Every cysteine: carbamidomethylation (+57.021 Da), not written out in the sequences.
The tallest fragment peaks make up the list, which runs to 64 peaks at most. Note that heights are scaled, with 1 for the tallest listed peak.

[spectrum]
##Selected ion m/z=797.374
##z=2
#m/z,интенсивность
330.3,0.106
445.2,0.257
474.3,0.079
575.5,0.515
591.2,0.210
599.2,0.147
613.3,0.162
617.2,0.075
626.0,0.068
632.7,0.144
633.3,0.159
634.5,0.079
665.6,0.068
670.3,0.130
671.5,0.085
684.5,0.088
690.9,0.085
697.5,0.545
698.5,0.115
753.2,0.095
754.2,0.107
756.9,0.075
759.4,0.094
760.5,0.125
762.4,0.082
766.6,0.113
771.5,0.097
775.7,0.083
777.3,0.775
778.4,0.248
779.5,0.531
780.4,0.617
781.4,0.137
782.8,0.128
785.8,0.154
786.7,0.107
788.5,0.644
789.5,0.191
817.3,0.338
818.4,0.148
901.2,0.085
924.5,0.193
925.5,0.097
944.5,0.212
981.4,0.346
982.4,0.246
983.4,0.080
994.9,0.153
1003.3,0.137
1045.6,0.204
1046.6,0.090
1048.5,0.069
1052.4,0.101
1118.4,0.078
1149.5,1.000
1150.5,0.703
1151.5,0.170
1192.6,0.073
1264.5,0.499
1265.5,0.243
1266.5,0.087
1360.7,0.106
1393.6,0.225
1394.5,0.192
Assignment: SIEDPAGFWDEISK 0.99
PTMs: none
Chemical formula: C72H104N16O25
Explained intensity: 63%
Backbone bonds with an ion: 10 of 13
Order not shown by the fragments: S1-I2, E11-I12, S13-K14
Fragment ions:
* 591.2 = y5
* 777.3 = y6
* 924.5 = y7
* 981.4 = y8
* 1052.4 = y9
* 1149.5 = y10
* 575.5 = y10++
* 1264.5 = y11
* 632.7 = y11++
* 1393.6 = y12
* 697.5 = y12++
* 445.2 = b4
* 613.3 = b6
* 670.3 = b7
* 817.3 = b8
* 1003.3 = b9
* 1118.4 = b10
* 1360.7 = b12
* 759.4 = y6-H2O
* 330.3 = b3 or y3-NH3
* 788.5 = prec-H2O++
* 778.4 = y6 M+1
* 818.4 = b8 M+1
* 925.5 = y7 M+1
* 982.4 = y8 M+1
* 1150.5 = y10 M+1
* 1265.5 = y11 M+1
* 1394.5 = y12 M+1

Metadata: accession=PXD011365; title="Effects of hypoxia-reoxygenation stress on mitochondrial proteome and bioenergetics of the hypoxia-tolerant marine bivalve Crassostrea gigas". Material from Magallana gigas was analysed. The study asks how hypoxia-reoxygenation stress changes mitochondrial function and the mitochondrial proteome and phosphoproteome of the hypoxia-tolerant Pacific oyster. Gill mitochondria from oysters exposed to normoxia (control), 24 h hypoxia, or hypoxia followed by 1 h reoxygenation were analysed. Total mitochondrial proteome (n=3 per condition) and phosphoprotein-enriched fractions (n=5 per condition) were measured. Digestion of the proteins employed trypsin. Fragment m/z values are accurate only to about 0.5.